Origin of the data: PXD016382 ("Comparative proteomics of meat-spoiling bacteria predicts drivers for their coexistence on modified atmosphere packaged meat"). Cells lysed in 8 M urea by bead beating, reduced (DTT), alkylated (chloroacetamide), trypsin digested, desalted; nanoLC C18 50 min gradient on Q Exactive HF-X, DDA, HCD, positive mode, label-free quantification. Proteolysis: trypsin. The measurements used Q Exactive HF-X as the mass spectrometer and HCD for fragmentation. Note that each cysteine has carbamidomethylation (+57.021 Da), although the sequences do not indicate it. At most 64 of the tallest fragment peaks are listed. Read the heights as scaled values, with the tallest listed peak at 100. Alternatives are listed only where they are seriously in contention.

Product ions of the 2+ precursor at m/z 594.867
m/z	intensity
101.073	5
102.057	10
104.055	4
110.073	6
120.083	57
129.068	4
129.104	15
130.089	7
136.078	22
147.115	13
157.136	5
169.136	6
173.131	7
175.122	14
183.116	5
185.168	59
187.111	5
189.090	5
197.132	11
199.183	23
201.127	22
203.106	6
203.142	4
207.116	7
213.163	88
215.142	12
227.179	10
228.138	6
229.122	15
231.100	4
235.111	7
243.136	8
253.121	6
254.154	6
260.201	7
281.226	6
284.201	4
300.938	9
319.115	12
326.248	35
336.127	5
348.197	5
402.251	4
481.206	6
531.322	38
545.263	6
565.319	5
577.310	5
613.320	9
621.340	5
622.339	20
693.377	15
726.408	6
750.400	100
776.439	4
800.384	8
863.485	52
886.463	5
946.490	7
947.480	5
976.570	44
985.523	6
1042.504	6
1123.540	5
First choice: IVILGAGYGGLR 0.99
Formula: C55H93N15O14
Theoretical neutral mass: 1187.7026 Da
Matched intensity: 55%
Bonds covered: 8 of 11
Precursor neutral mass: 1187.719 Da
Stretches of unproven order: I1-V2, G9-L11
Peaks accounted for: {"175.122": "y(1)", "402.251": "y(4)", "565.319": "y(5)", "622.339": "y(6)", "693.377": "y(7)", "750.400": "y(8)", "863.485": "y(9)", "976.570": "y(10)", "213.163": "b(2)", "326.248": "b(3)", "185.168": "a(2)", "101.073": "internal-GA-CO", "129.068": "internal-GA", "199.183": "internal-IL-CO", "227.179": "internal-IL", "228.138": "internal-GGL", "284.201": "internal-ILG", "136.078": "imm(Y)"}